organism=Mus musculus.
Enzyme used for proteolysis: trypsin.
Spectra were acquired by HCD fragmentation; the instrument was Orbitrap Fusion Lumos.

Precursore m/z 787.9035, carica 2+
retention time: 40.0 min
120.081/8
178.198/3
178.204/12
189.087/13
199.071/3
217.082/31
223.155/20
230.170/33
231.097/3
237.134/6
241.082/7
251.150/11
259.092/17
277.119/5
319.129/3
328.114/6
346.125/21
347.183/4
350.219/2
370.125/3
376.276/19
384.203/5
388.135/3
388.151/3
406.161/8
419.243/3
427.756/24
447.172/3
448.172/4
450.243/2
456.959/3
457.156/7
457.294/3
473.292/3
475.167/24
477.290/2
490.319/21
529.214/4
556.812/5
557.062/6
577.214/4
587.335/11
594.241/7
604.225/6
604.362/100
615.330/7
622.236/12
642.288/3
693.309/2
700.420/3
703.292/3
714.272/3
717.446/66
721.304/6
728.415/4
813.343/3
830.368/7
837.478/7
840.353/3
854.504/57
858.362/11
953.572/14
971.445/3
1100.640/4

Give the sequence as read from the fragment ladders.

Precursor m/z = 787.9035, charge = 2+, neutral mass = 1573.792 Da.

For the y series, read from the C-terminus and start from water plus a proton (19.018):
y1 376.276: +357.258 = K(+229.16)
y2 490.319: +114.043 = N
y3 604.362: +114.043 = N
y4 717.446: +113.084 = L/I
y5 854.504: +137.058 = H
y6 953.572: +99.068 = V
y7 1100.640: +147.068 = F
Delta mass, final y ion to intact peptide (MH+): 474.16 = residues left unassigned

b-ion series, N-terminus onward, starting at 1.007 (a proton):
b2 217.082: +216.075 = a gap, perhaps D + T, or E + S
b3 346.125: +129.043 = E
b4 475.167: +129.042 = E
b5 622.236: +147.069 = F
b6 721.304: +99.068 = V
b7 858.362: +137.058 = H
b8 971.445: +113.083 = L/I
The gap from the last b ion to the whole peptide (MH+, less water) is 585.34, which corresponds to residues left unassigned

Together the steps give [216.075 Da]EEFVHLNNK(tmt), with each open stretch written as its mass. Leu and Ile weigh the same, so both are written L.

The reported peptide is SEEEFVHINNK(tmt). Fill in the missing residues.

Gap 216.075 -> SE (216.075)
Total: 1573.794 Da calculated, 1573.792 Da from the precursor.

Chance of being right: 0.99
Identified fragments: y3 (604.362), y4 (717.446), y5 (854.504), cleaved tag (230.170), b2 (217.082), b4 (475.167), y5++ (427.756), y2 (490.319), b3 (346.125), HI-CO internal (223.155), y1 (376.276), EE internal (259.092), y6 (953.572), a2 (189.087), b5 (622.236), y3-NH3 (587.335), b7 (858.362), HI internal (251.150), EEF internal (406.161), F immonium (120.081), EE-H2O internal (241.082), y5-NH3 (837.478), b4-H2O (457.156), a5 (594.241), a7 (830.368), b3-H2O (328.114), VH internal (237.134), b6 (721.304), b5-H2O (604.225), FVH internal (384.203), EF internal (277.119), y7 (1100.640), y2-NH3 (473.292), a4 (447.172), b6-H2O (703.292), EEE internal (388.135), b8 (971.445), b2-H2O (199.071), y4-NH3 (700.420), y5-NH3++ (419.243), b7-H2O (840.353), EE-CO internal (231.097), EEE-H2O internal (370.125), EEF-H2O internal (388.151), VHI internal (350.219), y6++ (477.290), a6 (693.309)